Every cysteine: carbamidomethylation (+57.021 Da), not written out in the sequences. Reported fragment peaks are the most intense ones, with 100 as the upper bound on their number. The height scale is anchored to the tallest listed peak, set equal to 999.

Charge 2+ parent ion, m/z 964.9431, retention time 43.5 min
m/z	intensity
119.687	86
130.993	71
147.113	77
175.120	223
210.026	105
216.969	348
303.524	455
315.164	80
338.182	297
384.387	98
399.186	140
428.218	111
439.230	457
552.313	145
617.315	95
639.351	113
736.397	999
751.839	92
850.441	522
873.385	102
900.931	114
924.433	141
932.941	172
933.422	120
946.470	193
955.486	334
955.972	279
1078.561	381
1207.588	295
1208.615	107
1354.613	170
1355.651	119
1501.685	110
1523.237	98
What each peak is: [(175.120, "y1 +R"), (338.182, "y2 +Y"), (439.230, "y3 +T"), (552.313, "y4 +L"), (639.351, "y5 +S"), (736.397, "y6 +P"), (850.441, "y7 +N"), (1078.561, "y9 +LD"), (1207.588, "y10 +E"), (1354.613, "y11 +M[Oxidation]"), (1501.685, "y12 +M[Oxidation]"), (428.218, "b4"), (932.941, "precursor-CH4SO²⁺")]
Top hit: IANEM[Oxidation]M[Oxidation]ELDNPSLTYR - 99%
Elemental formula: C80H129N21O30S2
Share of listed intensity explained: 55%
Backbone bonds with an ion: 11 of 15
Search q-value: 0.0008

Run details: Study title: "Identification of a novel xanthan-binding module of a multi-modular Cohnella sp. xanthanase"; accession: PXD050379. Derived from Cohnella sp. The sample: strain: 56 VKM B-36720; genome: JAZDQE000000000; material: culture supernatant (secretome); extract: in-gel tryptic digest. Protease for the digest: trypsin. For these measurements the instrument was Q Exactive HF and fragmentation was done by HCD.